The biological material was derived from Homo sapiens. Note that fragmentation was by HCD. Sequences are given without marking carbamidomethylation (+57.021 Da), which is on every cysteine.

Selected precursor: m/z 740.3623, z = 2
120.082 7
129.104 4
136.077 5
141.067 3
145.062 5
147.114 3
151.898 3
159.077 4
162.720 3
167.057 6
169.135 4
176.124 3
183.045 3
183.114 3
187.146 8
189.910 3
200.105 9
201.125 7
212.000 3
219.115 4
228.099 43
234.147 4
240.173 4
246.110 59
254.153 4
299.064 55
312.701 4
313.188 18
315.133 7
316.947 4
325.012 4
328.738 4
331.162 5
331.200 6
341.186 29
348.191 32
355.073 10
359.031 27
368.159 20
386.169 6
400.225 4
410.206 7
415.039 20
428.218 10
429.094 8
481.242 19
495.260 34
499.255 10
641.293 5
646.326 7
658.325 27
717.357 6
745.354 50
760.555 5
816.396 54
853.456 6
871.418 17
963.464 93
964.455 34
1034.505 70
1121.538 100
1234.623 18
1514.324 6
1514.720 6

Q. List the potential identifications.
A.
1. SGTLSAFASYFNSK (confident)

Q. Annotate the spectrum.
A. 147.114 [y1], 234.147 [y2], 348.191 [y3], 495.260 [y4], 658.325 [y5], 745.354 [y6], 816.396 [y7], 963.464 [y8], 1034.505 [y9], 1121.538 [y10], 1234.623 [y11], 145.062 [b2], 246.110 [b3], 129.104 [y1-H2O], 331.162 [y3-NH3], 641.293 [y5-NH3], 228.099 [b3-H2O], 341.186 [b4-H2O], 428.218 [b5-H2O], 499.255 [b6-H2O], 646.326 [b7-H2O], 717.357 [b8-H2O], 141.067 [internal GT-H2O], 159.077 [internal GT], 183.114 [internal LS-H2O], 201.125 [internal LS], 219.115 [internal AF], 120.082 [F immonium], 136.077 [Y immonium]

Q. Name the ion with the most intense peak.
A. The signal at m/z 1121.538 corresponds to y10, namely the last 10 residues (SAFASYFNSK), charge 1+.

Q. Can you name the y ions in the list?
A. y1, y2, y3, y4, y5, y6, y7, y8, y9, y10 and y11.

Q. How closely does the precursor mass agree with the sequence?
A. Theory gives m/z 740.3594; the error is then +4.0 ppm.